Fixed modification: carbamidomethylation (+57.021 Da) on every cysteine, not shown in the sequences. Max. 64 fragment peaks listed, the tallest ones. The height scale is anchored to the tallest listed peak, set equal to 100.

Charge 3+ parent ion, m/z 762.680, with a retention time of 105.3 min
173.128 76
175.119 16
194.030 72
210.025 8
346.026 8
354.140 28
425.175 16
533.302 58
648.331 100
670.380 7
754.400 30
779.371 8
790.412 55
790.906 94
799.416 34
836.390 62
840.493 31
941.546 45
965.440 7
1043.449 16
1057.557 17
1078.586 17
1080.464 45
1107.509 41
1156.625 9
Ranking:
1) SIQEYRDSAGVDEGMN[Deamidated]GLSTR [90%]
Monoisotopic mass: 2285.0230 Da
Protein: Protein kinase (yeaG, Q88QU0)
Position in protein: 398-418
Taxon: Pseudomonas putida
Measured neutral mass: 2285.018 Da
Residues whose order the peaks leave open: S1-I2, Q3-G10, G17-T20
Assigned peaks:
173.128 76 a2
175.119 16 y1
194.030 72 none
210.025 8 none
346.026 8 none
354.140 28 none
425.175 16 none
533.302 58 y5
648.331 100 y6
670.380 7 none
754.400 30 none
779.371 8 y7
790.412 55 none
790.906 94 none
799.416 34 none
836.390 62 y8
840.493 31 none
941.546 45 none
965.440 7 y9
1043.449 16 y19^2
1057.557 17 none
1078.586 17 none
1080.464 45 y10
1107.509 41 b10
1156.625 9 none

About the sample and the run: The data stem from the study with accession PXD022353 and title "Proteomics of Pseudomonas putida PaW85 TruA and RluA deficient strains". Sample origin: Pseudomonas putida KT2440. The sample: strain: PaW85 (KT2440 isogenic); material: whole cells; genotype: truA deletion; medium: M9 glucose + casamino acids; time: mid-log phase. Enzymatic digestion was performed using trypsin. What were the spectra measured on? LTQ Orbitrap XL.